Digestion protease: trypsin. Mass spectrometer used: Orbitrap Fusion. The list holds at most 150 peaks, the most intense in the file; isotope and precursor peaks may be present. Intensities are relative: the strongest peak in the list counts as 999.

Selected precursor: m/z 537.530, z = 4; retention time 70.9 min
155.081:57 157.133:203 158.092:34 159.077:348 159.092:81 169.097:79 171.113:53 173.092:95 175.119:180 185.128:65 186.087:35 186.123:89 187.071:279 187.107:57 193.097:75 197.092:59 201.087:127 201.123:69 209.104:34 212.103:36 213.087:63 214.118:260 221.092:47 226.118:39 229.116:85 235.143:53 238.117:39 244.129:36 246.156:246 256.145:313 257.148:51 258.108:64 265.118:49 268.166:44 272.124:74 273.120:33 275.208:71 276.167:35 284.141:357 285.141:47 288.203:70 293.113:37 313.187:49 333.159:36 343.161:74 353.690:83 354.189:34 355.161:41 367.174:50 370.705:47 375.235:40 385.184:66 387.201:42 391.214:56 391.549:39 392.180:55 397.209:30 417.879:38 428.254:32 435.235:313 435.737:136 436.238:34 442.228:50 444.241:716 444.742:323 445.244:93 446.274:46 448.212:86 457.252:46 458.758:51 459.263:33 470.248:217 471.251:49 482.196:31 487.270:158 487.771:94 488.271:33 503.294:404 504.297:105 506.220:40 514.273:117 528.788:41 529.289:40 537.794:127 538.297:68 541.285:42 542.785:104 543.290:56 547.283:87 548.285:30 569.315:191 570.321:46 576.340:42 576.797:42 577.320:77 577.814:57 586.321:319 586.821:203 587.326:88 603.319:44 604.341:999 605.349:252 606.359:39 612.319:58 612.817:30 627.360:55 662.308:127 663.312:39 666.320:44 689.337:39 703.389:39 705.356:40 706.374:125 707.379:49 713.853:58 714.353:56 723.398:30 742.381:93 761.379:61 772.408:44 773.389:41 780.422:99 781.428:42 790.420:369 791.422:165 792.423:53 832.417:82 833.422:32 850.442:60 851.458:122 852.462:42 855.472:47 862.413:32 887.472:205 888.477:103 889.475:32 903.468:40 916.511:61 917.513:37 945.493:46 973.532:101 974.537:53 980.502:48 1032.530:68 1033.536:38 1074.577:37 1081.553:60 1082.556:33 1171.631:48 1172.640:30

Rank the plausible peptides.
VNVEYVSANPTGPLHVGHTR
Match probability: 99%
Lower-ranked matches: n/a

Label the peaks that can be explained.
586.321  y11(2+)
214.118  b2
470.248  y4
586.821  y11(2+) 13C
569.315  y5
175.119  y1
487.270  y9(2+)
706.374  y6
973.532  y9
487.771  y9(2+) 13C
186.123  a2
587.326  y11(2+) 13C2
353.690  y6(2+)
577.320  y11-H2O(2+)
343.161  internal NVE
916.511  y8
197.092  b2-NH3
391.214  y11(3+)
392.180  internal VEY
974.537  y9 13C
458.758  y8(2+)
442.228  b4
471.251  y4 13C
313.187  b3
707.379  y6 13C
1171.631  y11
570.321  y5 13C
268.166  internal GPL
773.389  b7-H2O
528.788  y10-H2O(2+)
529.289  y10-H2O(2+) 13C
391.549  y11(3+) 13C
1074.577  y10
917.513  y8 13C
276.167  y2
158.092  y1-NH3
354.189  y6(2+) 13C
459.263  y8(2+) 13C
273.120  internal SAN
488.271  y9(2+) 13C2
1172.640  y11 13C
Looks chimeric with: ALGEAHSLAVDVSDAR, charge 3, m/z 537.61; its peaks: b2 185.128, y2 246.156, y4 448.212, y5 547.283, y6 662.308, b7 666.320, y7 761.379, y8 832.417, b9 850.442, y9 945.493, y10 1032.530